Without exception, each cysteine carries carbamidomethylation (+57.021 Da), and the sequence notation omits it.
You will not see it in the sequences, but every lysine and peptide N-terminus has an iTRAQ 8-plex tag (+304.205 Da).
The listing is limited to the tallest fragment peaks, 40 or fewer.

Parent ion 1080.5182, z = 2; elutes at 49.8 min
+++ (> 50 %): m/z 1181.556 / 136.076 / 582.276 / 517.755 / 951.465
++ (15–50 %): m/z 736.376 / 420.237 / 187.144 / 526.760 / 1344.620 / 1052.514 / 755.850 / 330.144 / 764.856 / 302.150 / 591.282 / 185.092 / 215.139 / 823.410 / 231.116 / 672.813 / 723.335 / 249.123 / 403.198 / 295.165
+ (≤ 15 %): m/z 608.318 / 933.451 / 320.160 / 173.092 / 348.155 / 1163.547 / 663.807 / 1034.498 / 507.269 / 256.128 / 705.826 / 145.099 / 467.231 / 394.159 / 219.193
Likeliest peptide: DSTQSQTEYTTAFTIY (99%)
Chemical formula: C88[13C]7H142N21[15N]O35 | Error: +0.2 ppm | Share of listed intensity explained: 59% | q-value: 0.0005 | Measured neutral mass: 2159.022 Da
Identified fragments: y2 +IY (295.165) | b1 +D (420.237) | b2 +S (507.269) | b3 +T (608.318) | b4 +Q (736.376) | b5 +S (823.410) | b6 +Q (951.465) | b7 +T (1052.514) | b8 +E (1181.556) | b9 +Y (1344.620) | b6-H2O (933.451) | b7-H2O (1034.498) | b8-H2O (1163.547) | internal TA-CO (145.099) | internal TA (173.092) | internal TI-CO (187.144) | internal TI (215.139) | internal FT (249.123) | internal TAF-H2O (302.150) | internal TAF (320.160) | internal TEY (394.159) | imm Y (136.076)

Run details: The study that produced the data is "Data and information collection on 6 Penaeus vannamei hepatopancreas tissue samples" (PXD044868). The sample comes from Penaeus vannamei. Sample details: material: hepatopancreas; treatment: white spot syndrome virus infection; time: 12 h post infection. The digesting enzyme was trypsin. The instrument was Q Exactive HF.